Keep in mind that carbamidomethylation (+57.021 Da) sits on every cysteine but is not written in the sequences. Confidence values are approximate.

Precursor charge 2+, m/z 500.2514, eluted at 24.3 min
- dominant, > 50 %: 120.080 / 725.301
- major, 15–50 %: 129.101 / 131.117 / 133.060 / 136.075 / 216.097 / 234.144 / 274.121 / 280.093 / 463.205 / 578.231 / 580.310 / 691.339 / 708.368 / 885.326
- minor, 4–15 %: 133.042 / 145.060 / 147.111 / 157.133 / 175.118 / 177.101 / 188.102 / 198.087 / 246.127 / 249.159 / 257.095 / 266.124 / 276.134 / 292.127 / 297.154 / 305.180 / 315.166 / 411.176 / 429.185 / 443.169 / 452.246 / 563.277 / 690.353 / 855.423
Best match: SGFQQFASK (high)
Modifications: none
Theoretical neutral mass: 998.4821 Da
Intensity explained: 40%
Cleavages seen: 7 of 8
Protein: S-formylglutathione hydrolase (CELE_Y48G10A.1, G5EF86)
Organism: Caenorhabditis elegans
Measured neutral mass: 998.488 Da
Residues the ladder does not order: S1-G2
Interpreted peaks:
120.080 → immonium F
708.368 → y6
691.339 → y6-NH3
274.121 → b3-H2O
580.310 → y5
129.101 → y1-H2O
234.144 → y2
452.246 → y4
305.180 → y3
145.060 → b2
563.277 → y5-NH3
147.111 → y1
855.423 → y7
292.127 → b3
690.353 → y6-H2O

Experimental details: Organism of origin: Caenorhabditis elegans. Experimental condition: material: embryos; treatment: heat stress (26 °C); extract: GFP-Trap immunoprecipitation. Enzymatic digestion was performed using trypsin. For these measurements the instrument was Orbitrap Exploris 480 and fragmentation was done by HCD.